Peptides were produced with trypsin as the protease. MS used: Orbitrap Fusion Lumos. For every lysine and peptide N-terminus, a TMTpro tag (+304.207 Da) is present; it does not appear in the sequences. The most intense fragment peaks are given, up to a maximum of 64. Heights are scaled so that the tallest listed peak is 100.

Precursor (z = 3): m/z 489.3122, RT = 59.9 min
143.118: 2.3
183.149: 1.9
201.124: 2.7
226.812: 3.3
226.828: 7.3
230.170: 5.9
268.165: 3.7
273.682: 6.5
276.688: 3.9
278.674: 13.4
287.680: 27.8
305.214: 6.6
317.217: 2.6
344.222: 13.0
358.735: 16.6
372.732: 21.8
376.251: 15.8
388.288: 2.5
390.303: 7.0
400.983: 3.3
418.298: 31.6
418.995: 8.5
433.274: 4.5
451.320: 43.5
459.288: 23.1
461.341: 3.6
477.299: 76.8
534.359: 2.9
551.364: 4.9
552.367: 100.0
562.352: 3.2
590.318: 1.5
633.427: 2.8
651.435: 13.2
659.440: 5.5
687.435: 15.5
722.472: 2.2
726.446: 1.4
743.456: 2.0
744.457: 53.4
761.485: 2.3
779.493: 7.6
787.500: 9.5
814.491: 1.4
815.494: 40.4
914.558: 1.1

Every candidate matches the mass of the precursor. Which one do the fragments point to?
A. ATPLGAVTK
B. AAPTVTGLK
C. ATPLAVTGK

A fits best.

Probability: 99%
What each peak is:
* 201.124 = int(VT)
* 268.165 = int(PLG)
* 276.688 = y(2)^2
* 305.214 = whole tag
* 317.217 = y(3)-H2O^2
* 376.251 = b(1)
* 451.320 = y(1)
* 459.288 = b(2)-H2O
* 477.299 = b(2)
* 534.359 = y(2)-H2O
* 552.367 = y(2)
* 633.427 = y(3)-H2O
* 651.435 = y(3)
* 659.440 = a(4)
* 687.435 = b(4)
* 722.472 = y(4)
* 726.446 = b(5)-H2O
* 744.457 = b(5)
* 761.485 = y(5)-H2O
* 779.493 = y(5)
* 787.500 = a(6)
* 815.494 = b(6)
* 914.558 = b(7)